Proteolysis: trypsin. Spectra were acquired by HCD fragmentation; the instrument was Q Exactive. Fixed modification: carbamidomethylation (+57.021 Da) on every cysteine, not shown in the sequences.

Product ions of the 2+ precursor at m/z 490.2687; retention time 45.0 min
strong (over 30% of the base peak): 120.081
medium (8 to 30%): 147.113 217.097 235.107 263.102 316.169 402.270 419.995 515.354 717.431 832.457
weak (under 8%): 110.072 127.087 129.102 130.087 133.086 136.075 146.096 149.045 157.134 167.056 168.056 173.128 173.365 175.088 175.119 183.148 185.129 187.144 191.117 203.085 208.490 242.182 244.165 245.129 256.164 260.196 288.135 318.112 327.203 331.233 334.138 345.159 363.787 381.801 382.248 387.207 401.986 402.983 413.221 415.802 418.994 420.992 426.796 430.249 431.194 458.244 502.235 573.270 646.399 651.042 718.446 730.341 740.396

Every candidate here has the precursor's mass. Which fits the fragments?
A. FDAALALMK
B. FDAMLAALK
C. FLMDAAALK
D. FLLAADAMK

Answer: B

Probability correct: 99%
Annotation:
  120.081 imm(F)
  263.102 b(2)
  235.107 a(2)
  717.431 y(7)
  402.270 y(4)
  832.457 y(8)
  515.354 y(5)
  147.113 y(1)
  316.169 internal AML
  331.233 y(3)
  129.102 y(1)-H2O
  256.164 internal LAA
  260.196 y(2)
  387.207 internal AMLA
  334.138 b(3)
  646.399 y(6)
  318.112 internal DAM
  157.134 internal LA-CO
  185.129 internal LA
  130.087 y(1)-NH3
  203.085 internal AM
  175.088 internal AM-CO
  431.194 internal DAML